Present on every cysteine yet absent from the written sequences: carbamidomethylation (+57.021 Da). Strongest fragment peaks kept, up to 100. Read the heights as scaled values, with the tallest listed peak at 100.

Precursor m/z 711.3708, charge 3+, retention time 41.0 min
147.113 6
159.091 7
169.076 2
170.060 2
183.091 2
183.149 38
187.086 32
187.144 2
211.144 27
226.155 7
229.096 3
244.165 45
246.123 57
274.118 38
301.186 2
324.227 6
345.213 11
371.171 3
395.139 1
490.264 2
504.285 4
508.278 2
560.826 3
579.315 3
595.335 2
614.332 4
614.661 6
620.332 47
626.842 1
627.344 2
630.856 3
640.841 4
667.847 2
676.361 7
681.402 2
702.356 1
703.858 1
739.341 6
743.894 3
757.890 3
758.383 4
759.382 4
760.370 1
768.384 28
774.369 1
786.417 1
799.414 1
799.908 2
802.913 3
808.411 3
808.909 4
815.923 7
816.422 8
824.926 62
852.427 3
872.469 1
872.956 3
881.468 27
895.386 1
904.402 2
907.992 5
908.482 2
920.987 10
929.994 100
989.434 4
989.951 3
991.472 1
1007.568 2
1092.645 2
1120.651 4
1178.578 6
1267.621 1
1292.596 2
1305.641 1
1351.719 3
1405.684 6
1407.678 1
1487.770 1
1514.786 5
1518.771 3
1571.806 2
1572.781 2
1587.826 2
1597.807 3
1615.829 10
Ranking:
#1 SWPLLNSRPTQICAYTPK (0.98)
Molecular formula: C96H150N26O27S; Calculated monoisotopic mass: 2131.0884 Da; Precursor error: +1.0 ppm; Intensity explained: 77%; Cleavages seen: 13 of 17; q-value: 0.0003; Neutral mass: 2131.091 Da; Order not fixed by the main ion series: S1-W2, N6-S7, P9-Q11
What each peak is: 147.11 y1; 159.09 Imm-W; 183.15 internal PL-CO; 211.14 internal PL; 226.16 y2-H2O; 244.17 y2; 246.12 a2; 274.12 b2; 324.23 internal PLL; 345.21 y3; 371.17 b3; 395.14 internal CAY; 490.26 y4-H2O; 508.28 y4; 579.32 y5; 620.33 y16³⁺; 640.84 b11²⁺; 667.85 y11²⁺; 681.40 internal PLLNSR; 702.36 y12-H2O²⁺; 739.34 y6; 759.38 y13-H2O²⁺; 768.38 y13²⁺; 815.92 y14-H2O²⁺; 816.42 y14-H2O²⁺ M+1; 824.93 y14²⁺; 852.43 y7; 872.47 y15-H2O²⁺; 872.96 y15-NH3²⁺; 881.47 y15²⁺; 920.99 y16-H2O²⁺; 929.99 y16²⁺; 1178.58 y10

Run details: The enzyme used for digestion was trypsin. The instrument in this experiment was Q Exactive Plus.